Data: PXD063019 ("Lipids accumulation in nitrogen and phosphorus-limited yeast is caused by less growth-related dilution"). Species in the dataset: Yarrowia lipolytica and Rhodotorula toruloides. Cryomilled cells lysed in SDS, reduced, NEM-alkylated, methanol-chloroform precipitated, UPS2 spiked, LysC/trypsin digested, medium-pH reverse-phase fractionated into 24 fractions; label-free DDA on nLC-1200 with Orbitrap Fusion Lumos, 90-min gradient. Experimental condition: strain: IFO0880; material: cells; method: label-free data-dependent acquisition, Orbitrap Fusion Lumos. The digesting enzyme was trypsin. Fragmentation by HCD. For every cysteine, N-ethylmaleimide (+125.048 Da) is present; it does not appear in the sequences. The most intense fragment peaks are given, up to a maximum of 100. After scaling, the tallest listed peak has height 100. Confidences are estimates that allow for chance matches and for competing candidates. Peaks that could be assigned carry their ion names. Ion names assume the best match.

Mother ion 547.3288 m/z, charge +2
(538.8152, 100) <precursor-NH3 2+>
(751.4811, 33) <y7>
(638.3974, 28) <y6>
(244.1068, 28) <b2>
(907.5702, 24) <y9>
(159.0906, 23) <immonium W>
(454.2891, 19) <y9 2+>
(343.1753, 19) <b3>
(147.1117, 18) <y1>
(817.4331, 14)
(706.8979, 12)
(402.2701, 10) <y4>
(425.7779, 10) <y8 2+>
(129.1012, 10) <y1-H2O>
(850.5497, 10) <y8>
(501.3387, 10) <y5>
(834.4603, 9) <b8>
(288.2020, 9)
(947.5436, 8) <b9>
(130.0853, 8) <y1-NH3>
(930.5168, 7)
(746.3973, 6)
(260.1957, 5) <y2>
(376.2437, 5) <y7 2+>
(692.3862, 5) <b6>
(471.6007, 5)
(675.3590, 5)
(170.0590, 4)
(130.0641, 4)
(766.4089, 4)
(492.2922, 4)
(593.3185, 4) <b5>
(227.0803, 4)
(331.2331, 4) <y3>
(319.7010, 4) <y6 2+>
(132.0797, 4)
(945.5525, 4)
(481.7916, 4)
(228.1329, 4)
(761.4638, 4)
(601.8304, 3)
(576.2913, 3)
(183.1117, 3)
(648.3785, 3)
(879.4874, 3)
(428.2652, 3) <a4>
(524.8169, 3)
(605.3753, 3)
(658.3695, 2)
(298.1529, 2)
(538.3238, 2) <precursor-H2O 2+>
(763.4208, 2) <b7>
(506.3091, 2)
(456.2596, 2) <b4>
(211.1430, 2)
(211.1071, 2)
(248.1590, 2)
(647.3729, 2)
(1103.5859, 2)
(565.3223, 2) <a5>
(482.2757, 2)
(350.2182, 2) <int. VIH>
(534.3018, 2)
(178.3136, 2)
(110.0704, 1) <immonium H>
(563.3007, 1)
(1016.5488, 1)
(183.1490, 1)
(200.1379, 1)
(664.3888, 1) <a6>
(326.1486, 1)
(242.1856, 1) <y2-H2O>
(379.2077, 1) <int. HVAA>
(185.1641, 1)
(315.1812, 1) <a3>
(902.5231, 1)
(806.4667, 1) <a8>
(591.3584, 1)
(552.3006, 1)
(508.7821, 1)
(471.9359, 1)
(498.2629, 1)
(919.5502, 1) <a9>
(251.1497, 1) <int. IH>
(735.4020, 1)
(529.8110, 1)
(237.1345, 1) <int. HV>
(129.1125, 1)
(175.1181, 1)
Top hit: WGVIHVAALK
Est. probability: 0.99
Not ruled out: n/a
Elemental formula: C53H84N14O11
Calculated monoisotopic mass: 1092.6444 Da
Precursor error: -1.2 ppm
Precursor neutral mass: 1092.643 Da
Peptide ends: one end was not made by the enzyme